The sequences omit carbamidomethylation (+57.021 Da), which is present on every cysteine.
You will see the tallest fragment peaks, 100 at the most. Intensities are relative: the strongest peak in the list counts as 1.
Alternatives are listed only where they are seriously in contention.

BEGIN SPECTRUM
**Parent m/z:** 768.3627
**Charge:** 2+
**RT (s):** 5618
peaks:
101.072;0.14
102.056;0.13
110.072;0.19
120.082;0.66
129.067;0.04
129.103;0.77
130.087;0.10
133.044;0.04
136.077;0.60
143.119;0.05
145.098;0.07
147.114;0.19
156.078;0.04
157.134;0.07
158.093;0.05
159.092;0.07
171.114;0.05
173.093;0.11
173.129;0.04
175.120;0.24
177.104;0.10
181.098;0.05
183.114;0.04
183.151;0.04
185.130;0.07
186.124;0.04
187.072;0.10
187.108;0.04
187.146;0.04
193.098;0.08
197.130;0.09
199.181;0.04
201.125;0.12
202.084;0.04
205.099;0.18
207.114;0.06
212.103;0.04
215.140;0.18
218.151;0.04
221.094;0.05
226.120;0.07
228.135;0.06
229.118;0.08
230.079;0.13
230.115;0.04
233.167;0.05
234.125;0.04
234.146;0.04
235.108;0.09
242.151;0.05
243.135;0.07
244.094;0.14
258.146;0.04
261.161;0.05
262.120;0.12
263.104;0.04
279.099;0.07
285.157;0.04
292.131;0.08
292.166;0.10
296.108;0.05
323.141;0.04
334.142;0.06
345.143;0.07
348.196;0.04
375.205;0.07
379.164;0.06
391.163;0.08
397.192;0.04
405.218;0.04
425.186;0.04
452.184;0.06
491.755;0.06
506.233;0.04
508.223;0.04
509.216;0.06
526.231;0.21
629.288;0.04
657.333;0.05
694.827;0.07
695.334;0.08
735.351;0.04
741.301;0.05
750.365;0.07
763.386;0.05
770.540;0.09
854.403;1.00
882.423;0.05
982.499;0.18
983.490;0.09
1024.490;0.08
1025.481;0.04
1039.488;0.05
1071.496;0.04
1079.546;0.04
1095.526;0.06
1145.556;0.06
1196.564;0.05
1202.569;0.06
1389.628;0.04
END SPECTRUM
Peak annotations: {"y1": 175.120, "y4": 629.288, "y6": 854.403, "y7": 982.499, "y7(2+)": 491.755, "y8": 1145.556, "y11(2+)": 694.827, "b2": 205.099, "b3": 334.142, "b4": 391.163, "y1-NH3": 158.093, "a2": 177.104, "int(GEG)": 244.094, "immonium Q": 101.072, "immonium E": 102.056, "immonium F": 120.082, "immonium C(cam)": 133.044, "immonium Y": 136.077, "y11(2+) 13C": 695.334}
Best candidate: FGEGYKPQCFFR
Conf.: very strong
Next best: none close
Mods: only the fixed ones
Precursor error: +5.3 ppm
Organism: Candida albicans

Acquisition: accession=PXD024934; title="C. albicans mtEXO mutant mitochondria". The sample was sourced from Candida albicans. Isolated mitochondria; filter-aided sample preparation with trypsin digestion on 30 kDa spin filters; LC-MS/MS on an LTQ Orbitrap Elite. Sample details: material: isolated mitochondria; extract: FASP trypsin digest. Peptides were produced with trypsin as the protease. Mass spectrometer: LTQ Orbitrap Elite. Fragmentation method: HCD.